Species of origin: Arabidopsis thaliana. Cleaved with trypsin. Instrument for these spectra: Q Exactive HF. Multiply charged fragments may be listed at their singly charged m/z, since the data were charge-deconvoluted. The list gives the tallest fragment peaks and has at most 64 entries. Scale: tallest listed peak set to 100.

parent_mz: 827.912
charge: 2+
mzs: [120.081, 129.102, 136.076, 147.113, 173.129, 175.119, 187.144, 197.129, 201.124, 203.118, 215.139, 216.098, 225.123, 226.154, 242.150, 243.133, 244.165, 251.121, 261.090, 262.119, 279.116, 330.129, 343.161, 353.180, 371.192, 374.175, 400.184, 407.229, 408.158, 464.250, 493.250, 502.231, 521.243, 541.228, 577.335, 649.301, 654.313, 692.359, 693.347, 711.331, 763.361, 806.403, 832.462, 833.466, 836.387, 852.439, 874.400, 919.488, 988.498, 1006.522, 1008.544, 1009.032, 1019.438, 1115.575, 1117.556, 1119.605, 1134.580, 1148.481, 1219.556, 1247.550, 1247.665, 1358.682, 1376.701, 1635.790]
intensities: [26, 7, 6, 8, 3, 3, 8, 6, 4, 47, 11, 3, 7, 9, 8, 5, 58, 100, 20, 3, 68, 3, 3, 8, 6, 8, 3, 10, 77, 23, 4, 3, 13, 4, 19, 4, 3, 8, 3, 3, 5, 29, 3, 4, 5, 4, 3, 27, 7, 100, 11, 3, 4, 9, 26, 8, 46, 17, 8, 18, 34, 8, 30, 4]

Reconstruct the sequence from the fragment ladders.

Precursor neutral mass is 1653.809 Da (m/z 827.912, charge state 2+).

y series, reading in from the C-terminus, initial value water plus a proton (19.018):
y1 147.113: +128.095 = K
y2 244.165: +97.052 = P
y3 407.229: +163.064 = Y
y4 464.250: +57.021 = G
y5 577.335: +113.085 = L/I
y6 692.359: +115.024 = D
y7 806.403: +114.044 = N
y8 919.488: +113.085 = L/I
y9 1006.522: +87.034 = S
y10 1134.580: +128.058 = Q
y11 1247.665: +113.085 = L/I
y12 1376.701: +129.036 = E
Whole peptide (MH+) minus the last y ion: 278.12 = a gap that could be F + M

Start at 1.007 (a proton) and follow the b series from the N-terminus:
b2 279.116: +278.109 = a gap that could be D + Y, or F + M
b3 408.158: +129.042 = E
b4 521.243: +113.085 = L/I
b5 649.301: +128.058 = Q

Result: [278.109 Da]ELQSLNDLGYPK, incomplete where a mass is shown. Read L as L or I.

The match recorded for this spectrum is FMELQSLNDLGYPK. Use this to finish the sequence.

278.109 = FM (calculated 278.109)
The whole peptide comes to 1653.807 Da, against 1653.809 measured.

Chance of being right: 0.99
Fragment annotation:
120.081	imm F
129.102	y1-H2O
136.076	imm Y
147.113	y1
173.129	internal SL-CO
201.124	internal SL
215.139	internal EL-CO
216.098	internal QS
225.123	internal EL-H2O
226.154	y2-H2O
242.150	internal LQ
243.133	internal EL
244.165	y2
251.121	a2
261.090	internal ME
279.116	b2
343.161	internal LND
353.180	internal ELQ-H2O
371.192	internal ELQ
374.175	internal MEL
400.184	internal NDLG
407.229	y3
408.158	b3
464.250	y4
493.250	a4
502.231	internal MELQ
521.243	b4
577.335	y5
649.301	b5
692.359	y6
806.403	y7
919.488	y8
1006.522	y9
1117.556	y10-NH3
1134.580	y10
1247.665	y11
1376.701	y12